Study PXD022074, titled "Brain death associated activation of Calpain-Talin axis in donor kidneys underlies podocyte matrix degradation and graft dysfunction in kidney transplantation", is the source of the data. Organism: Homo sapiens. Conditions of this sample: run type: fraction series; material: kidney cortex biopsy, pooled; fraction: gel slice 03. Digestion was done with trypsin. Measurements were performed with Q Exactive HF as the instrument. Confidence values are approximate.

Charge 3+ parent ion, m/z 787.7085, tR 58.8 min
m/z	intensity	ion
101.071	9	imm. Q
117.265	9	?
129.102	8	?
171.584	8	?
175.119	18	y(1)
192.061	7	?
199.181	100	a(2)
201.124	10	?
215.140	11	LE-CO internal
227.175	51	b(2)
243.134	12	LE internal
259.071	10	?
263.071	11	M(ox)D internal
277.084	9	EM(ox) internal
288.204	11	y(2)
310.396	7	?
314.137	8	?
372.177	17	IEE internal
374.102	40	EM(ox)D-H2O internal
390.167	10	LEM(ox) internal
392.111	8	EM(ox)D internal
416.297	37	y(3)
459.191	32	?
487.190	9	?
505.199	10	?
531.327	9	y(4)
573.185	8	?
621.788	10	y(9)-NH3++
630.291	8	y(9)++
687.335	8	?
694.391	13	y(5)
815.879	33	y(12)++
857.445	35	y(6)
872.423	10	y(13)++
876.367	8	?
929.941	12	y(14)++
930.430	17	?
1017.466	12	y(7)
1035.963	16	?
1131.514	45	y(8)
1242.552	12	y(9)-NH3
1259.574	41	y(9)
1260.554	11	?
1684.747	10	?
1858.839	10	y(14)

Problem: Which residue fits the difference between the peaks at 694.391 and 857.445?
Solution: The residue mass of tyrosine (Y) is 163.063, which matches the gap of 163.054.

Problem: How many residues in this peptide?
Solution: 18 amino acid residues.

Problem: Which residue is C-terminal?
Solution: Arginine (R)

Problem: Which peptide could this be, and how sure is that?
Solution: ILEM(ox)DIEEIQNC(cam)YYDKLR
Est. probability: 99%
Alternative assignments: n/a